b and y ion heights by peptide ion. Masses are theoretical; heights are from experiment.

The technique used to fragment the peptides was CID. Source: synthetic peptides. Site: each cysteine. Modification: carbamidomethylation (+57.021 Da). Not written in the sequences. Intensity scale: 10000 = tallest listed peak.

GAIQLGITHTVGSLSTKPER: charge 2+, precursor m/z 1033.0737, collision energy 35
	(370.208 143) <b4>
	(401.214 2131) <y3>
	(483.293 520) <b5>
	(529.309 660) <y4>
	(537.301 207) <y10^2>
	(540.314 1141) <b6>
	(546.314 157) <b11^2>
	(587.825 605) <y11^2>
	(618.341 205) <b13^2>
	(630.357 800) <y5>
	(653.398 1449) <b7>
	(656.354 206) <y12^2>
	(706.878 1137) <y13^2>
	(717.389 2416) <y6>
	(718.399 229) <b15^2>
	(754.446 1505) <b8>
	(763.420 723) <y14^2>
	(830.473 1490) <y7>
	(832.970 930) <b17^2>
	(848.473 1652) <y16^2>
	(881.497 1409) <b18^2>
	(891.505 1549) <b9>
	(917.505 2620) <y8>
	(946.018 1550) <b19^2>
	(974.527 5610) <y9>
	(992.552 6753) <b10>
	(1073.595 7163) <y10>
	(1091.621 1993) <b11>
	(1148.642 1818) <b12>
	(1174.643 7236) <y11>
	(1235.674 363) <b13>
	(1311.702 6875) <y12>
	(1348.758 948) <b14>
	(1412.749 10000) <y13>
	(1435.790 452) <b15>
	(1525.833 1030) <y14>
	(1536.838 159) <b16>
	(1582.855 5483) <y15>
	(1664.933 3494) <b17>
	(1695.939 1321) <y16>
	(1761.986 208) <b18>
	(1891.028 760) <b19>

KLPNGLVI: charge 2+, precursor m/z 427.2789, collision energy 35
	(132.102 4304) <y1>
	(227.145 100) <b4^2>
	(231.170 3525) <y2>
	(242.186 4180) <b2>
	(312.197 510) <b6^2>
	(339.239 687) <b3>
	(344.254 348) <y3>
	(361.732 10000) <b7^2>
	(401.276 245) <y4>
	(453.282 167) <b4>
	(510.303 135) <b5>
	(515.319 194) <y5>
	(612.372 1370) <y6>
	(623.388 2620) <b6>
	(722.456 6919) <b7>
	(725.456 329) <y7>

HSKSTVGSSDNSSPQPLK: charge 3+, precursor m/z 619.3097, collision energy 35
	(177.100 13) <b3^2>
	(179.128 9) <y3^2>
	(225.098 679) <b2>
	(243.158 18) <y4^2>
	(260.197 401) <y2>
	(271.140 63) <b5^2>
	(291.684 227) <y5^2>
	(320.674 566) <b6^2>
	(335.200 690) <y6^2>
	(349.185 79) <b7^2>
	(353.193 212) <b3>
	(357.250 9043) <y3>
	(378.716 226) <y7^2>
	(392.701 345) <b8^2>
	(435.738 410) <y8^2>
	(436.217 479) <b9^2>
	(440.225 184) <b4>
	(485.308 3340) <y4>
	(493.731 6489) <b10^2>
	(536.767 825) <y10^2>
	(541.273 1415) <b5>
	(550.752 2454) <b11^2>
	(580.283 701) <y11^2>
	(582.361 10000) <y5>
	(594.268 2495) <b12^2>
	(608.794 1127) <y12^2>
	(637.784 1519) <b13^2>
	(640.341 1525) <b6>
	(658.328 137) <y13^2>
	(669.393 7007) <y6>
	(686.310 316) <b14^2>
	(697.363 965) <b7>
	(708.852 147) <y14^2>
	(750.340 7915) <b15^2>
	(752.368 135) <y15^2>
	(756.425 6104) <y7>
	(784.395 1161) <b8>
	(798.866 375) <b16^2>
	(816.415 998) <y16^2>
	(855.408 4895) <b17^2>
	(859.931 3240) <y17^2>
	(870.468 5239) <y8>
	(871.427 2434) <b9>
	(985.495 2325) <y9>
	(986.454 1698) <b10>
	(1072.527 1353) <y10>
	(1100.497 114) <b11>
	(1159.559 428) <y11>
	(1216.580 922) <y12>
	(1274.561 183) <b13>
	(1315.649 50) <y13>
	(1416.697 20) <y14>
	(1503.729 12) <y15>

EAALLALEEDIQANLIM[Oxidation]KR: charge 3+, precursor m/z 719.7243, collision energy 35
	(201.087 2) <b2>
	(272.124 123) <b3>
	(282.170 9) <y4^2>
	(303.214 4) <y2>
	(338.712 35) <y5^2>
	(385.208 185) <b4>
	(395.734 11) <y6^2>
	(431.252 44) <y7^2>
	(450.249 8) <y3>
	(495.282 31) <y8^2>
	(498.292 272) <b5>
	(569.329 227) <b6>
	(609.337 232) <y10^2>
	(673.858 796) <y11^2>
	(682.413 225) <b7>
	(738.380 2639) <y12^2>
	(794.922 4951) <y13^2>
	(811.456 50) <b8>
	(830.440 10000) <y14^2>
	(886.982 6211) <y15^2>
	(940.499 45) <b9>
	(943.524 739) <y16^2>
	(979.043 868) <y17^2>
	(989.556 14) <y8>
	(992.027 17) <b18^2>
	(1014.562 42) <y18^2>
	(1168.610 7) <b11>

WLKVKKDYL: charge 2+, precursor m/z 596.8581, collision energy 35
	(264.171 35) <b4^2>
	(295.165 2177) <y2>
	(300.171 5815) <b2>
	(328.218 180) <b5^2>
	(383.229 604) <y6^2>
	(392.266 618) <b6^2>
	(410.192 857) <y3>
	(428.266 2372) <b3>
	(447.276 6465) <y7^2>
	(449.779 1244) <b7^2>
	(503.818 2303) <y8^2>
	(527.334 4773) <b4>
	(531.311 10000) <b8^2>
	(538.287 3213) <y4>
	(655.429 846) <b5>
	(666.382 3315) <y5>
	(765.451 4377) <y6>
	(783.524 1190) <b6>
	(893.545 8462) <y7>
	(898.551 2268) <b7>
	(1006.630 789) <y8>
	(1061.614 545) <b8>

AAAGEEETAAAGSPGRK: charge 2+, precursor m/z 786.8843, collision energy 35
	(271.140 103) <b4>
	(303.214 109) <y2>
	(360.235 336) <y3>
	(372.212 178) <y8^2>
	(400.183 518) <b5>
	(407.730 104) <y9^2>
	(457.288 7617) <y4>
	(458.254 1682) <y10^2>
	(522.775 273) <y11^2>
	(529.225 590) <b6>
	(544.320 4084) <y5>
	(587.297 1617) <y12^2>
	(601.342 10000) <y6>
	(658.268 1116) <b7>
	(672.379 9634) <y7>
	(680.329 4077) <y14^2>
	(713.831 358) <b16^2>
	(715.847 8325) <y15^2>
	(743.416 9170) <y8>
	(751.366 1754) <y16^2>
	(759.316 1818) <b8>
	(814.453 5859) <y9>
	(830.353 2201) <b9>
	(901.390 2220) <b10>
	(915.501 7129) <y10>
	(972.427 1464) <b11>
	(1029.448 630) <b12>
	(1044.543 4780) <y11>
	(1116.480 934) <b13>
	(1173.586 3577) <y12>
	(1213.533 206) <b14>
	(1270.555 44) <b15>
	(1302.628 568) <y13>
	(1359.650 786) <y14>
	(1426.656 508) <b16>
	(1430.687 341) <y15>

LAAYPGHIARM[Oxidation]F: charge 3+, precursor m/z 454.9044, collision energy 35
	(166.086 172) <y1>
	(185.128 1320) <b2>
	(235.115 65) <y3^2>
	(256.166 232) <b3>
	(313.122 60) <y2>
	(327.176 32) <y5^2>
	(355.685 142) <b7^2>
	(395.705 139) <y6^2>
	(412.227 126) <b8^2>
	(419.229 251) <b4>
	(424.216 921) <y7^2>
	(469.223 39) <y3>
	(472.742 3186) <y8^2>
	(516.282 39) <b5>
	(540.260 160) <y4>
	(554.274 1026) <y9^2>
	(573.303 26) <b6>
	(589.792 10000) <y10^2>
	(625.311 2051) <y11^2>
	(653.344 1002) <y5>
	(710.362 46) <b7>
	(790.403 19) <y6>
	(823.446 6) <b8>
	(847.424 13) <y7>
	(944.477 66) <y8>
	(1107.540 1) <y9>

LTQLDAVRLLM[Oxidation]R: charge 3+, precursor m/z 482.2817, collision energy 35
	(161.581 2) <y2^2>
	(175.119 26) <y1>
	(215.139 1420) <b2>
	(218.123 15) <y3^2>
	(322.154 33) <y2>
	(343.198 246) <b3>
	(352.715 253) <y5^2>
	(402.250 226) <y6^2>
	(435.238 57) <y3>
	(437.768 801) <y7^2>
	(449.261 108) <b8^2>
	(456.282 468) <b4>
	(495.282 1193) <y8^2>
	(505.803 9) <b9^2>
	(548.323 84) <y4>
	(551.824 2876) <y9^2>
	(571.309 135) <b5>
	(615.853 10000) <y10^2>
	(635.863 23) <b11^2>
	(642.346 14) <b6>
	(666.377 4448) <y11^2>
	(704.424 4) <y5>
	(741.414 23) <b7>
	(874.529 6) <y7>
	(1010.599 2) <b9>

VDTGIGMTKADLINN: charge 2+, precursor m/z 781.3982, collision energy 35
	(247.104 1641) <y2>
	(316.150 177) <b3>
	(360.188 1077) <y3>
	(373.172 253) <b4>
	(394.219 15) <y7^2>
	(444.743 5) <y8^2>
	(452.234 28) <b9^2>
	(473.272 577) <y4>
	(486.256 1923) <b5>
	(510.263 68) <y9^2>
	(543.277 568) <b6>
	(545.266 94) <b11^2>
	(588.299 639) <y5>
	(595.316 185) <y11^2>
	(601.808 892) <b12^2>
	(623.827 205) <y12^2>
	(658.350 2419) <b13^2>
	(659.336 1306) <y6>
	(674.318 3572) <b7>
	(674.350 3572) <y13^2>
	(731.864 503) <y14^2>
	(775.365 16) <b8>
	(787.431 745) <y7>
	(888.479 2812) <y8>
	(903.460 984) <b9>
	(974.498 1084) <b10>
	(1019.519 1299) <y9>
	(1076.541 6650) <y10>
	(1089.525 1885) <b11>
	(1189.625 448) <y11>
	(1202.609 4224) <b12>
	(1246.646 374) <y12>
	(1315.693 10000) <b13>
	(1347.694 90) <y13>
	(1429.736 150) <b14>

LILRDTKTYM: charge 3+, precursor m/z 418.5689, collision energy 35
	(150.058 60) <y1>
	(227.175 601) <b2>
	(248.684 32) <b4^2>
	(306.197 23) <b5^2>
	(313.122 32) <y2>
	(322.160 15) <y5^2>
	(340.259 10) <b3>
	(356.721 16) <b6^2>
	(379.673 3) <y6^2>
	(414.169 1) <y3>
	(420.769 1) <b7^2>
	(457.724 86) <y7^2>
	(471.293 27) <b8^2>
	(496.361 26) <b4>
	(514.266 10000) <y8^2>
	(542.264 30) <y4>
	(552.824 247) <b9^2>
	(570.808 1023) <y9^2>
	(611.388 26) <b5>
	(643.312 29) <y5>
	(712.435 21) <b6>
	(758.339 17) <y6>
	(840.530 9) <b7>

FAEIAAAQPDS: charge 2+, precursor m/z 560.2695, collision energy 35
	(219.113 184) <b2>
	(221.077 358) <y2>
	(318.130 7930) <y3>
	(348.155 523) <b3>
	(446.188 5967) <y4>
	(461.239 1554) <b4>
	(517.225 4575) <y5>
	(532.277 6621) <b5>
	(588.262 3098) <y6>
	(603.314 5659) <b6>
	(659.299 2098) <y7>
	(674.351 8159) <b7>
	(772.384 760) <y8>
	(802.409 10000) <b8>
	(899.462 164) <b9>
	(901.426 524) <y9>
	(972.463 41) <y10>
	(1014.489 463) <b10>